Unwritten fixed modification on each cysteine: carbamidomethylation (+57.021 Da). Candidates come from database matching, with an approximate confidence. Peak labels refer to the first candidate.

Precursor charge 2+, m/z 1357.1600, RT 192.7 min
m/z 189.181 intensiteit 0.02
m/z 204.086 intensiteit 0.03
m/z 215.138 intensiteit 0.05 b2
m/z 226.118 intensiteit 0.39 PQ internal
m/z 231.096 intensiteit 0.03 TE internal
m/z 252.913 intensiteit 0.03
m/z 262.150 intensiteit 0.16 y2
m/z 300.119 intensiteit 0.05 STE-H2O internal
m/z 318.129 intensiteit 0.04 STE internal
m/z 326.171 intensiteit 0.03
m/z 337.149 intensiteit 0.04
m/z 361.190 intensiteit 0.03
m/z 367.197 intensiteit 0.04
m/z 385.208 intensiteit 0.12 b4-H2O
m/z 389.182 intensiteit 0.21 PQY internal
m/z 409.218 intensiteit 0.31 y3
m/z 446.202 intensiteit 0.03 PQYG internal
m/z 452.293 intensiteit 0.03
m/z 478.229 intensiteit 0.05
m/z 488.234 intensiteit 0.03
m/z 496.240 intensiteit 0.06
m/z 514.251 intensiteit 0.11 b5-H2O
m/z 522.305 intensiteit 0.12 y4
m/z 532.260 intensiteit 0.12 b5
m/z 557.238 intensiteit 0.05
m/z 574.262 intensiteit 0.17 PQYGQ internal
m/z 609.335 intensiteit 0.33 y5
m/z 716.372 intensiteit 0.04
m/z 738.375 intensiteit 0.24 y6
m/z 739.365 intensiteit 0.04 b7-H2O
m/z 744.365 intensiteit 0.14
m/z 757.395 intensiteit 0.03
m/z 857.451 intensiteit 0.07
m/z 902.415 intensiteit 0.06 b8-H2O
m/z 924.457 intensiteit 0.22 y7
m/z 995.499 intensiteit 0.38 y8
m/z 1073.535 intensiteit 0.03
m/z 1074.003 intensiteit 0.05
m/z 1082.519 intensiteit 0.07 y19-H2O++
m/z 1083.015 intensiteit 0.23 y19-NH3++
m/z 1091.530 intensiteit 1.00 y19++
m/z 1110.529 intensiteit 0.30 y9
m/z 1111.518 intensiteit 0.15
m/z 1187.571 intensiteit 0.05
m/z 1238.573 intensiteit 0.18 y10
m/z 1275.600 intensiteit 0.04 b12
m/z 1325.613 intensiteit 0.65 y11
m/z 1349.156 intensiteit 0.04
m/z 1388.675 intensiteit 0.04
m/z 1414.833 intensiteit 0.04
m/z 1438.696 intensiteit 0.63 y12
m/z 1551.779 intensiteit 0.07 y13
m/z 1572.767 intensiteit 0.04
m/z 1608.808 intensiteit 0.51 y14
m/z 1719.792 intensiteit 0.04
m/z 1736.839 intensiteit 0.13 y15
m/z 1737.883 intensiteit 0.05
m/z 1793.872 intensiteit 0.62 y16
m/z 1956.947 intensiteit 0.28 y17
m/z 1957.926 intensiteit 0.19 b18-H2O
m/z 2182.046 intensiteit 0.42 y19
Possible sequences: {"LTSTEPQYGQGILSQDAWESLFSR": "99%"}
PTMs: none
Monoisotopic mass: 2712.3031 Da
Bond coverage: 18 of 23
Order not shown by the fragments: L1-T2, S3-E5, P6-Q7, S23-R24

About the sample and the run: Species sampled: Homo sapiens. Recorded for this sample: material: cultured cells; medium: RPMI 1640 with 10% fetal calf serum. Note that fragmentation was by HCD.